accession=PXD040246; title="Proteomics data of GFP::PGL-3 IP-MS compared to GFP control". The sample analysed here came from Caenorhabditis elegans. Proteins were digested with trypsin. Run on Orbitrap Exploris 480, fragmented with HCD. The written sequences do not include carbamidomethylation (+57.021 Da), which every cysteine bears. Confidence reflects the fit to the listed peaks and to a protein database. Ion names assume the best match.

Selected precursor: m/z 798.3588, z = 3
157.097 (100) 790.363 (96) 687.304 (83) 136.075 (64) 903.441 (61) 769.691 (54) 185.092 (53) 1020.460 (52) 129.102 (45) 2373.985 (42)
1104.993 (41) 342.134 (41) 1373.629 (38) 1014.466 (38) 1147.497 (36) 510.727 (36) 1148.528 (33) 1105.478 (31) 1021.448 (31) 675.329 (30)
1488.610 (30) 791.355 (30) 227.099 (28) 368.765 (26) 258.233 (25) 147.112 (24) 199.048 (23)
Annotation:
* 147.11 = y1 +K
* 675.33 = y6
* 790.36 = y7 +D
* 903.44 = y8 +L
* 1147.50 = y10 +DE
* 1373.63 = y12 +PE
* 687.30 = y12²⁺
* 1488.61 = y13 +D
* 1104.99 = y19²⁺
* 185.09 = b2 +SP
* 1020.46 = b9
* 510.73 = b9²⁺
* 129.10 = y1-H2O
* 1014.47 = y9-H2O
* 157.10 = a2
* 136.08 = Imm-Y
Candidate: SPYENSKVDPEDELDDENVAK
Reliability: 90%
Modifications: none
Precursor mass error: -0.3 ppm
Explained intensity: 69%
Backbone bonds with an ion: 8 of 20